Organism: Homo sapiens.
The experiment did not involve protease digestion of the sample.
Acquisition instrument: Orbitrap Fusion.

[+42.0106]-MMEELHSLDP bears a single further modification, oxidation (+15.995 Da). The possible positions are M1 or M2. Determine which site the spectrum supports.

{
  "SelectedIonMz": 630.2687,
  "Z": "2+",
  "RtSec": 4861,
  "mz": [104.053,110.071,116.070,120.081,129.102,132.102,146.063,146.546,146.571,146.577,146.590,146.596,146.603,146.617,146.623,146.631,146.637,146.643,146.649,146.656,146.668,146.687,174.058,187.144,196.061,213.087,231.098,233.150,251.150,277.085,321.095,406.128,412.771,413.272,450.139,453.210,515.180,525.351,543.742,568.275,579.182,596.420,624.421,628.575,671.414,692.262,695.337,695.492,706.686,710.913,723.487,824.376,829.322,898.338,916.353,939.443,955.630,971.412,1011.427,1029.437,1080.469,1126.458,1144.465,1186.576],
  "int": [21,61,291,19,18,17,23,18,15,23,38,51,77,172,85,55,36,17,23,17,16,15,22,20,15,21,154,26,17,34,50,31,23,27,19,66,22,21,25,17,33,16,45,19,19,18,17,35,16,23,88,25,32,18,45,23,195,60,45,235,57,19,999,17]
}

M2, not M1, is consistent with b1 at 174.058 and y9^2+ at 543.742. It is on M2, making the peptide [+42.0106]-MM[+15.9949]EELHSLDP.

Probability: 95%
Peak assignments: {"immonium M": 104.05, "immonium H": 110.07, "y1": 116.07, "a1": 146.06, "b1": 174.06, "y2-18": 213.09, "y2": 231.10, "int LH": 251.15, "int M[+15.9949]E": 277.09, "b2": 321.10, "int M[+15.9949]EE": 406.13, "b3": 450.14, "int HSLD": 453.21, "b4-64": 515.18, "y9^2+": 543.74, "y5": 568.28, "b4": 579.18, "b5": 692.26, "b6": 829.32, "b7-18": 898.34, "b7": 916.35, "y8": 939.44, "b8-18": 1011.43, "b8": 1029.44, "b9-64": 1080.47, "b9-18": 1126.46, "b9": 1144.47}